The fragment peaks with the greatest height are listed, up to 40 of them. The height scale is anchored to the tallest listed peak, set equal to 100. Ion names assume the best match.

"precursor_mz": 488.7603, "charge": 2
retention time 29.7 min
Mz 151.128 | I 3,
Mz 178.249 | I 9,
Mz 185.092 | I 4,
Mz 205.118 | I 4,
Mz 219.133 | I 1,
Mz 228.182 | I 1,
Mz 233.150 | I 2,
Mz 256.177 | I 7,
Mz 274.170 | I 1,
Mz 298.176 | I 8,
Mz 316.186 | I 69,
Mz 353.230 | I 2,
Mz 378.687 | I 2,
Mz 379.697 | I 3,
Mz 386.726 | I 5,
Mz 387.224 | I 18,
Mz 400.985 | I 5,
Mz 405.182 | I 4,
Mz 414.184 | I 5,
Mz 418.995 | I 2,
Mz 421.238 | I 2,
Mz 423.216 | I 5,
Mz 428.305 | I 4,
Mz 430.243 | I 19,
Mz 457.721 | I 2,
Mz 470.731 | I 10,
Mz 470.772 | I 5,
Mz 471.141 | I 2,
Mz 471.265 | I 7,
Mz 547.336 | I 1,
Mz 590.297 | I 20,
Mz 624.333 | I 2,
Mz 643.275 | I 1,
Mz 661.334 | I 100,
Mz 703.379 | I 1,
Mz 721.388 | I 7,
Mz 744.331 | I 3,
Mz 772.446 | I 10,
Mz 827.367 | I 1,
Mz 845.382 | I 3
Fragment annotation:
ion	m/z
y2+	219.13
y3+	316.19
y4+	387.22
b5+	590.30
b6+	661.33
b7++	379.70
b8++	423.22
y3-H2O+	298.18
int PS	185.09
Ranked matches: {"KM[Oxidation]SQVAPSL": "confident, 99%"}
PTMs: oxidation on M2
Chemical formula: C41H73N11O14S
Theoretical neutral mass: 975.5059 Da
Precursor error: +0.1 ppm
Protein: Nucleolar protein 56 (NOP56, O00567)
Residues: 288-296
Order not shown by the fragments: K1-V5
Probable co-eluting peptide: RVPPPPQSV/2 at m/z 488.78, with y2+ 205.12, b2+ 256.18, b3+ 353.23, b5+ 547.34, y6+ 624.33, y7+ 721.39, b7+ 772.45

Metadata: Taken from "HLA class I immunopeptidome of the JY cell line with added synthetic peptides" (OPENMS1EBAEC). Source organism: Homo sapiens. Recorded for this sample: strain: JY cell line. No enzymatic digestion preceded the measurement of these peptides. Note that fragmentation was by CID.